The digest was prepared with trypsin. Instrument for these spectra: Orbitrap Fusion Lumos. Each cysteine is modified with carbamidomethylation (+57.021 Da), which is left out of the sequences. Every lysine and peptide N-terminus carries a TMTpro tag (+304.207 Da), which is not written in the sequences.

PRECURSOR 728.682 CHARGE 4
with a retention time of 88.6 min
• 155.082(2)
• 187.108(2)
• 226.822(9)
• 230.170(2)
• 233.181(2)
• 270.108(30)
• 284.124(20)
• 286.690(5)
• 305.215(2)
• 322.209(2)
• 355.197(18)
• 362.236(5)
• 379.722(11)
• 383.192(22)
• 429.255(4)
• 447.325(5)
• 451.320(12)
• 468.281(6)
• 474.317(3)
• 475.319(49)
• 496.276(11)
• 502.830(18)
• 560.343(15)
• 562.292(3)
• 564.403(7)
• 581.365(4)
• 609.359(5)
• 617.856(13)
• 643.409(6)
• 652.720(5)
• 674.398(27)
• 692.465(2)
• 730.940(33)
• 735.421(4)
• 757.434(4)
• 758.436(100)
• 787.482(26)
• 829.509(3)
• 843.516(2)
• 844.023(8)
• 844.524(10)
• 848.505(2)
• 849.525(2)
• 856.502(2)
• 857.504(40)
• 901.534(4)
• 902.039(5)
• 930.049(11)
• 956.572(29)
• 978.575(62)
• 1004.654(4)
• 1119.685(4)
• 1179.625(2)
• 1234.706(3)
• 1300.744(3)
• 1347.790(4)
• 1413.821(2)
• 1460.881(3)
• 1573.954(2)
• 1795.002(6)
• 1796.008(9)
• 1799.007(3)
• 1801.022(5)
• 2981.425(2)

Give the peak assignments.
155.082  internal-PG
270.108  internal-PGD
284.124  internal-PAD
305.215  intact tag
362.236  b1
383.192  internal-PADV
447.325  a2
451.320  y1
474.317  y5++
475.319  b2
496.276  internal-PGDIL
502.830  y6++
560.343  y7++
564.403  y2
609.359  internal-PGDILL
617.856  y8++
643.409  b4
652.720  y15+++
674.398  y9++
692.465  y3
730.940  y10++
758.436  b5
787.482  y11++
829.509  a6
844.023  y12++
844.524  y12++ iso1
857.504  b6
901.534  y13++
902.039  y13++ iso1
930.049  y14++
956.572  b7
978.575  y15++
1004.654  y6
1119.685  y7
1234.706  y8
1347.790  y9
1460.881  y10
1573.954  y11

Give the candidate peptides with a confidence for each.
GLPADVVPGDILLLDDGRVQLK - 0.99

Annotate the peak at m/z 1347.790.
That peak, m/z 1347.790, is y9: the last 9 residues (LDDGRVQLK), charge 1+.

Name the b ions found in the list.
b1, b2, b4, b5, b6 and b7.

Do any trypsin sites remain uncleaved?
Total missed: 1 (after R18).